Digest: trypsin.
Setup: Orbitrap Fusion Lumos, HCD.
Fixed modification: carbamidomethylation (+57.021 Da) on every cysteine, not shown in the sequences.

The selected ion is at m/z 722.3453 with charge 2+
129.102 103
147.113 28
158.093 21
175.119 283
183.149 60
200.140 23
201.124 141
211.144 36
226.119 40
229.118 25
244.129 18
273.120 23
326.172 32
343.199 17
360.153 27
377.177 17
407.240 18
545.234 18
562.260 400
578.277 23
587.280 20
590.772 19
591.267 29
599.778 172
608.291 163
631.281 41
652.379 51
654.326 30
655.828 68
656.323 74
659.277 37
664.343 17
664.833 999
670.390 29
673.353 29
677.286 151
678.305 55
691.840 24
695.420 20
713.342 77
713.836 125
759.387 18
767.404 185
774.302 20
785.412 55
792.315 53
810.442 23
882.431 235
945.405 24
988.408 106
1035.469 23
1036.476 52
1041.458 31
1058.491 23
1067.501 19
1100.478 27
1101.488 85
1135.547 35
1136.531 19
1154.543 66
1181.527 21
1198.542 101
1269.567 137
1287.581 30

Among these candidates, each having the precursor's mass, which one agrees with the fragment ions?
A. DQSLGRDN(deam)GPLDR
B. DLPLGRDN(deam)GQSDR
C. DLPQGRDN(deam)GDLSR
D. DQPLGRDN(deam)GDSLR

B. Number of matched b and y ions: 5 for A, 15 for B, 6 for C and 3 for D.

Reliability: 99%
Fragment matches:
158.093	y1-17
175.119	y1
183.149	internal-LP-28
201.124	a2
211.144	internal-LP
229.118	b2
273.120	y2-17
326.172	b3
360.153	y3-17
377.177	y3
545.234	y5-17
562.260	y5
599.778	y11-17(2+)
608.291	y11(2+)
652.379	b6
655.828	y12-18(2+)
656.323	y12-17(2+)
659.277	y6-18
664.833	y12(2+)
677.286	y6
713.342	parent-18(2+)
713.836	parent-17(2+)
767.404	b7
774.302	y7-18
792.315	y7
882.431	b8
988.408	y9-17
1067.501	b10
1101.488	y10-17
1136.531	b11-18
1154.543	b11
1198.542	y11-17
1269.567	b12